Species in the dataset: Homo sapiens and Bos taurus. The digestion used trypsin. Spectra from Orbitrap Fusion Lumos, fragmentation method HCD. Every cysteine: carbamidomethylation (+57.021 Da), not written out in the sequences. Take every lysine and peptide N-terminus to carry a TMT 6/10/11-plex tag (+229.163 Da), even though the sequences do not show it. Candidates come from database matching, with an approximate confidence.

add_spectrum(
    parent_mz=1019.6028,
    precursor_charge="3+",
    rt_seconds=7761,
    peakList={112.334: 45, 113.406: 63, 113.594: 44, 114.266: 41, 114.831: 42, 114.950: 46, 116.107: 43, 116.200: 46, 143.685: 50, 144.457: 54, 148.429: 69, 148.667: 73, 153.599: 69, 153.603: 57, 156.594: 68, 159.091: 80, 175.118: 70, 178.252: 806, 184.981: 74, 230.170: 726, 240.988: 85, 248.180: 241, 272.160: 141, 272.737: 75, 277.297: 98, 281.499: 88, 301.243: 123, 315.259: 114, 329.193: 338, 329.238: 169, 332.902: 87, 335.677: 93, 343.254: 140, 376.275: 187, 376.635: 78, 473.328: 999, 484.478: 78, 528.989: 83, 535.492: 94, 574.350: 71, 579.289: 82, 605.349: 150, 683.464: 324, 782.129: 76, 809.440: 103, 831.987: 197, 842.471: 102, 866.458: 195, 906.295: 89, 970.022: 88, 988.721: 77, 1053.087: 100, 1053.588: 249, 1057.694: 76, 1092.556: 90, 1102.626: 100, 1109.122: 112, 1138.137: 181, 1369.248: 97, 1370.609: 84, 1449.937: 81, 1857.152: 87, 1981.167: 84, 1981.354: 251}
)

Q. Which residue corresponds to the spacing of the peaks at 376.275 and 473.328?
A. The difference is 97.053, which corresponds to proline (P), residue mass 97.053.

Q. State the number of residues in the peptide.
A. A total of 22 residues.

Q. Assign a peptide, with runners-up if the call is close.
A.
* VFEFGGPEVLKLQSDVAVPIPK - almost certain, 99%

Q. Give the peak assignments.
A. 376.275 y1, 473.328 y2, 683.464 y4, 329.238 b1, 605.349 b3, 809.440 b5, 866.458 b6, 1092.556 b8, 1053.087 b15²⁺, 1102.626 b16²⁺, 1138.137 b17²⁺, 301.243 a1, 230.170 whole tag

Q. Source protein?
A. Zeta-crystallin (CRYZ, O97764, Bos taurus), residues 13 to 34.

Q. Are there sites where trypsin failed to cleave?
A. missed=1; after K11.

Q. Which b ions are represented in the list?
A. b1, b3, b5, b6, b8, b15, b16 and b17.